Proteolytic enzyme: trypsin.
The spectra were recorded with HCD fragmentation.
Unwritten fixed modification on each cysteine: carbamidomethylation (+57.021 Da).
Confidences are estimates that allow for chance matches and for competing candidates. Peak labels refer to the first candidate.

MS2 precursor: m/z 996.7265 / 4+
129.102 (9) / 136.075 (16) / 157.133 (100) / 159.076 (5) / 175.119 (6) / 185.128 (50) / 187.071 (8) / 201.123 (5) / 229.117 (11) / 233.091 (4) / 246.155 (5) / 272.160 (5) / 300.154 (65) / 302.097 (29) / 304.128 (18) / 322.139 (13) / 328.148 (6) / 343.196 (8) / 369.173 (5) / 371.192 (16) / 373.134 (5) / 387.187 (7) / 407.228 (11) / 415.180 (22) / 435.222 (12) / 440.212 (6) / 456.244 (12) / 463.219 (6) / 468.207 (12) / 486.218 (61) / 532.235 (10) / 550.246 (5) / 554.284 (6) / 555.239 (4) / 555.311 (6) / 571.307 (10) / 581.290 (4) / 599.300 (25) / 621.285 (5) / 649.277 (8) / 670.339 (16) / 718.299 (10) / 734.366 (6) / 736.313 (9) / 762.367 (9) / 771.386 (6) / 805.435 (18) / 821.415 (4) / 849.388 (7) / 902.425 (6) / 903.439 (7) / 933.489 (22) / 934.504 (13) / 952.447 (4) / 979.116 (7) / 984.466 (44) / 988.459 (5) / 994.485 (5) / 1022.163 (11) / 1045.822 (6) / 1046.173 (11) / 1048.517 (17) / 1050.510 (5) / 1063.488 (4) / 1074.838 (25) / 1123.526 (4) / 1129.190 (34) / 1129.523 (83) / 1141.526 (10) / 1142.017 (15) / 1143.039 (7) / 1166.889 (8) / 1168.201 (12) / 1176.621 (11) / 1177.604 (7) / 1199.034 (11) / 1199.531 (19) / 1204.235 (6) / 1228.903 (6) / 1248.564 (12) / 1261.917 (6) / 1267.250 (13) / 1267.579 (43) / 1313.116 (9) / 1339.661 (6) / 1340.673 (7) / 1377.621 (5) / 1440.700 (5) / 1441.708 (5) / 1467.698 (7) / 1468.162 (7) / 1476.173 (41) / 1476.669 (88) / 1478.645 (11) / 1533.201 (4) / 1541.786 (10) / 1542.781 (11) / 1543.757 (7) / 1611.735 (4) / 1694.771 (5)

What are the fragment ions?
* 175.119 = y1
* 246.155 = y2
* 805.435 = y6
* 933.489 = y7
* 1048.517 = y8
* 1176.621 = y9
* 1339.661 = y10
* 670.339 = y10^2+
* 1440.700 = y11
* 1541.786 = y12
* 771.386 = y12^2+
* 1141.526 = y18^2+
* 1199.034 = y19^2+
* 1248.564 = y20^2+
* 1476.173 = y24^2+
* 984.466 = y24^3+
* 1022.163 = y25^3+
* 1045.822 = y26^3+
* 1611.735 = y27^2+
* 1074.838 = y27^3+
* 1129.190 = y28^3+
* 1166.889 = y29^3+
* 1228.903 = y31^3+
* 1267.250 = y32^3+
* 185.128 = b2
* 300.154 = b3
* 371.192 = b4
* 486.218 = b5
* 599.300 = b6
* 762.367 = b7
* 849.388 = b8
* 1467.698 = y24-17^2+
* 468.207 = b5-18
* 581.290 = b6-18
* 902.425 = b9-18
* 157.133 = a2
* 272.160 = a3
* 343.196 = a4
* 571.307 = a6
* 734.366 = a7
* 159.076 = int. SA
* 187.071 = int. DA
* 201.123 = int. VT
* 229.117 = int. LD
* 302.097 = int. DAD
* 304.128 = int. YSA-18
* 322.139 = int. YSA
* 328.148 = int. PTE
* 415.180 = int. LDAD
* 435.222 = int. IYSA
* 456.244 = int. PTEK
* 463.219 = int. ADIY
* 555.311 = int. PTEKV
* 136.075 = Y immonium
* 1129.523 = y28^3+ 13C
* 1199.531 = y19^2+ 13C
* 1267.579 = y32^3+ 13C
* 1340.673 = y10 13C
* 1441.708 = y11 13C
* 1476.669 = y24^2+ 13C
* 1542.781 = y12 13C

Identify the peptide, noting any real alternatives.
ALDADIYSAIPTEKVDGTCCYVTTYKDQPYLWAR
Confidence in the match: 99%
Could also be: none

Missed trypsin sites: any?
2, namely after K14 and K26.

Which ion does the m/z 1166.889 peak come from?
What appears at m/z 1166.889 is y29^3+, namely the last 29 residues (IYSAIPTEKVDGTCCYVTTYKDQPYLWAR), charge 3+.

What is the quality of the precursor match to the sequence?
The calculated m/z comes out at 996.7262, for an error of +0.3 ppm.